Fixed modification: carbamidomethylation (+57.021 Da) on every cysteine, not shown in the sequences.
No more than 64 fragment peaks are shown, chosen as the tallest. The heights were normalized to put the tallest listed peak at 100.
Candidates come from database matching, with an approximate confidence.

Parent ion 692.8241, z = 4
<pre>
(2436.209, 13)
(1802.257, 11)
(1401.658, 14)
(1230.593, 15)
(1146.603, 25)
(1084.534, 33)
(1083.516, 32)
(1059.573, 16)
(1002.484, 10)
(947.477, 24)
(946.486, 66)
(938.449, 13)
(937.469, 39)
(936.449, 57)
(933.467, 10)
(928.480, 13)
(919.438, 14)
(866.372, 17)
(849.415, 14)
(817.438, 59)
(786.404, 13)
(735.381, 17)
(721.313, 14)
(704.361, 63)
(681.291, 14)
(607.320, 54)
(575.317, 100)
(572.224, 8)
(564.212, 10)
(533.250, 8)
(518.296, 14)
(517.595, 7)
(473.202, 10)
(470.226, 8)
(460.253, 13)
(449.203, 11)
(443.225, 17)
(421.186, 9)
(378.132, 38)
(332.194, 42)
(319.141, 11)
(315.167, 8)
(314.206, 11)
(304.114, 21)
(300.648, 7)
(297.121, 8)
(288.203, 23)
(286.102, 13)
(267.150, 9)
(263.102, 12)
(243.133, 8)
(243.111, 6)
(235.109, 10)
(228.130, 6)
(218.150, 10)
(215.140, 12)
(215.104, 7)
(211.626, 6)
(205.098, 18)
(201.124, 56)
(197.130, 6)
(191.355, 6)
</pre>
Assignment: GFFDDVQGVTSDVGNFFSNQFQNAK
Match confidence: 99%
Alternatives: none close
Modified residues: none | Formula: C124H174N32O41 | Calculated mass: 2767.2514 Da | Precursor mass error: +5.7 ppm | Bonds covered: 13 of 24 | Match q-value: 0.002 | Observed mass: 2767.267 Da | Termini: one end was not made by the enzyme
What each peak is:
936.45 y8
201.12 y2-NH3
607.32 y5
332.19 y3
378.13 int(FDD)
1083.52 y9
304.11 int(TSD)
205.10 b2
443.23 y4-NH3
735.38 y6
866.37 b8
1230.59 y10
1401.66 y12
681.29 b6
919.44 y8-NH3
849.42 y7
460.25 y4
286.10 int(TSD-H2O)
319.14 int(GNF)
564.21 b5-H2O
218.15 y2
315.17 y3-NH3

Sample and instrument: The protease used was trypsin. Precursors were fragmented using HCD.